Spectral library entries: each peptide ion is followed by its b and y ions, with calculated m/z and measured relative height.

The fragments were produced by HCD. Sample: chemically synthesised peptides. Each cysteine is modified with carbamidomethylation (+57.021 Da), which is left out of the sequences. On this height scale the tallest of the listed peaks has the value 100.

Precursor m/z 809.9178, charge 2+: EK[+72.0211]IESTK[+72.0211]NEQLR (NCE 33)
175.119 : 60 y_1
288.203 : 10 y_2
330.166 : 69 b_2
416.262 : 10 y_3
443.250 : 14 b_3
545.304 : 6 y_4
659.347 : 29 y_5
859.463 : 13 y_6
960.511 : 32 y_7
1047.543 : 76 y_8
1176.585 : 100 y_9
1289.670 : 75 y_10

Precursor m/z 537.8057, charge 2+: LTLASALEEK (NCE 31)
147.113 : 27 y_1
215.139 : 100 b_2
276.155 : 26 y_2
328.223 : 8 b_3
399.260 : 1 b_4
405.198 : 16 y_3
430.740 : 2 y_8(2+)
481.264 : 6 y_9(2+)
486.292 : 1 b_5
518.282 : 18 y_4
557.329 : 7 b_6
589.319 : 19 y_5
676.351 : 69 y_6
747.388 : 95 y_7
860.472 : 97 y_8
961.520 : 35 y_9

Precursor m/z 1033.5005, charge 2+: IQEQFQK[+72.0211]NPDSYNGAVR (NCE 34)
175.119 : 27 y_1
242.150 : 43 b_2
274.187 : 7 y_2
371.193 : 16 b_3
402.246 : 12 y_4
499.251 : 9 b_4
516.289 : 10 y_5
646.320 : 7 b_5
679.352 : 6 y_6
766.384 : 51 y_7
881.411 : 6 y_8
978.464 : 100 y_9
1092.507 : 62 y_10
1292.623 : 39 y_11
1420.682 : 20 y_12
1567.750 : 19 y_13

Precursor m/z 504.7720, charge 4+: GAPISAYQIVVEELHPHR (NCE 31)
129.066 : 30 b_2
175.119 : 45 y_1
226.119 : 10 b_3
273.648 : 6 y_4(2+)
330.190 : 12 y_5(2+)
339.203 : 1 b_4
409.231 : 100 y_3
410.231 : 13 y_10(3+)
459.233 : 29 y_7(2+)
497.272 : 19 b_6
508.767 : 38 y_8(2+)
546.290 : 37 y_4
558.301 : 55 y_9(2+)
614.844 : 17 y_10(2+)
630.007 : 1 y_16(3+)
659.374 : 18 y_5
660.335 : 33 b_7
678.873 : 9 y_11(2+)
760.404 : 5 y_12(2+)
788.416 : 25 y_6
839.439 : 28 y_14(2+)
917.459 : 32 y_7
1016.527 : 21 y_8
1115.596 : 6 y_9

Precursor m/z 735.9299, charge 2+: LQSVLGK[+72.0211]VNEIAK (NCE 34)
147.113 : 16 y_1
218.150 : 16 y_2
242.150 : 74 b_2
329.182 : 35 b_3
331.234 : 9 y_3
428.250 : 9 b_4
437.256 : 1 y_7(2+)
460.277 : 7 y_4
465.766 : 1 y_8(2+)
506.295 : 1 b_9(2+)
522.308 : 4 y_9(2+)
541.334 : 2 b_5
574.320 : 33 y_5
673.388 : 31 y_6
798.472 : 2 b_7
873.504 : 16 y_7
930.525 : 100 y_8
1043.609 : 77 y_9
1142.678 : 19 y_10
1229.710 : 81 y_11